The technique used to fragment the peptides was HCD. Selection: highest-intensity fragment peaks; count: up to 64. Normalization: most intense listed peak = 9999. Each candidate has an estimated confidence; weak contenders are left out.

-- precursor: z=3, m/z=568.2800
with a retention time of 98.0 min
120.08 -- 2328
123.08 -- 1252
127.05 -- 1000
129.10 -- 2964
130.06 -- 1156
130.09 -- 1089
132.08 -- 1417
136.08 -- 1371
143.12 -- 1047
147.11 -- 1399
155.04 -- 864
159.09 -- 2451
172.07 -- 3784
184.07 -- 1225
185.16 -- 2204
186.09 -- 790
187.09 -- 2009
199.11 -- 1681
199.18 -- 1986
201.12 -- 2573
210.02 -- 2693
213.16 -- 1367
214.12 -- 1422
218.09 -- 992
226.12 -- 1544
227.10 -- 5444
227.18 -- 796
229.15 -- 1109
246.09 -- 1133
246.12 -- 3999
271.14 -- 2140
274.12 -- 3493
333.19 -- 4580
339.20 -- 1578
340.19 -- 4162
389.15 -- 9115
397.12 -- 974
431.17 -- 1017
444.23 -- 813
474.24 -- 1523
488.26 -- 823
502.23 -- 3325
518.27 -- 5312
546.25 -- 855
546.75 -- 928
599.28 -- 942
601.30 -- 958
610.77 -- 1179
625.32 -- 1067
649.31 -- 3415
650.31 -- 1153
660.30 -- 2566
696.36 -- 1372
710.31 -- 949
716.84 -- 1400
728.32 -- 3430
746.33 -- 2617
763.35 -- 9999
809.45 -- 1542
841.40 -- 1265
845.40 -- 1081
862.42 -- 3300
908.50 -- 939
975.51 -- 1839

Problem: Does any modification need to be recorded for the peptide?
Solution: No modifications to list.

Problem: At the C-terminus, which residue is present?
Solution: Residue: lysine (K).

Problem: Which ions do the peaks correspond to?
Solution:
  147.11 y1
  333.19 y2
  518.27 y4
  649.31 y5
  763.35 y6
  862.42 y7
  975.51 y8
  488.26 y8^2+
  601.30 y10^2+
  274.12 b2
  389.15 b3
  502.23 b4
  599.28 b5
  728.32 b6
  841.40 b7
  129.10 y1-H2O
  130.09 y1-NH3
  444.23 y3-NH3
  746.33 y6-NH3
  845.40 y7-NH3
  710.31 b6-H2O
  246.12 a2
  474.24 a4
  185.16 int LV-CO
  186.09 int GQ
  199.11 int PE-CO
  213.16 int LV
  214.12 int VN
  218.09 int NM-CO
  227.10 int PE
  246.09 int NM
  340.19 int IPE
  431.17 int NMGQ
  159.09 W immonium

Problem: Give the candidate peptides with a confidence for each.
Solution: SWDIPELVNMGQWK 0.99

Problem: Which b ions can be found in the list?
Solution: b2, b3, b4, b5, b6 and b7.

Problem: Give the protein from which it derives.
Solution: Complement C3 (C3, P01024), residues 192 to 205.

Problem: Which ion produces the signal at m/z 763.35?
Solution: m/z 763.35 is identified as y6, representing the last 6 residues (NMGQWK), charge 1+.